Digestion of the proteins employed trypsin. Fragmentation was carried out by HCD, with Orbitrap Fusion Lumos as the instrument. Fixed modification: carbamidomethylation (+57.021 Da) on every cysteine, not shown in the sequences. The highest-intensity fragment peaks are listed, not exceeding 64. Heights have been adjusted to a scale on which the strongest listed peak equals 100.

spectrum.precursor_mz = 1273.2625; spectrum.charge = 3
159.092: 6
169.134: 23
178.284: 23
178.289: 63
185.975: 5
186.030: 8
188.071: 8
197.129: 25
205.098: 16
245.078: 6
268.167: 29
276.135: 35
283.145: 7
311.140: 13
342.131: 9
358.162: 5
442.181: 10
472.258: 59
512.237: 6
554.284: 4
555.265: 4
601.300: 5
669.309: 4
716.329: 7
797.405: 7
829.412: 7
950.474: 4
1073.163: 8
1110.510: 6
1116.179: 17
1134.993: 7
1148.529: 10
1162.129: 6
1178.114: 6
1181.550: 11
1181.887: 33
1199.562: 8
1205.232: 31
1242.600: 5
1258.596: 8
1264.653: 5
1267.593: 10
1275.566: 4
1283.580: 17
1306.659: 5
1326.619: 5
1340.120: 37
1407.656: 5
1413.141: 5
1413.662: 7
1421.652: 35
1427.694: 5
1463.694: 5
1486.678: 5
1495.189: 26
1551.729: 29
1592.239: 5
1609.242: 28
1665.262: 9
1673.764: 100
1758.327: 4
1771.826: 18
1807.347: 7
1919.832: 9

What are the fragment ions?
{"159.092": "immonium W", "169.134": "PV-CO internal", "197.129": "PV internal", "205.098": "y1", "245.078": "DE internal", "268.167": "PVA internal", "276.135": "y2", "283.145": "a2", "311.140": "b2", "342.131": "DEP internal", "358.162": "LDE internal", "442.181": "b3", "472.258": "y4", "555.265": "b4", "601.300": "y5", "669.309": "b5", "716.329": "y6", "797.405": "b6", "829.412": "y7", "1134.993": "b19++", "1242.600": "b10", "1267.593": "precursor-NH3+++", "1283.580": "b22++", "1340.120": "b23++", "1413.141": "b24-NH3++", "1421.652": "b24++", "1486.678": "b25-NH3++", "1495.189": "b25++", "1551.729": "b26++", "1609.242": "b27++", "1665.262": "b28-NH3++", "1673.764": "b28++", "1771.826": "b30++", "1807.347": "b31++", "1919.832": "b16"}

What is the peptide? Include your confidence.
YFMLNKPQGYVCSTDDPDHPTVLYFLDEPVAW (99%)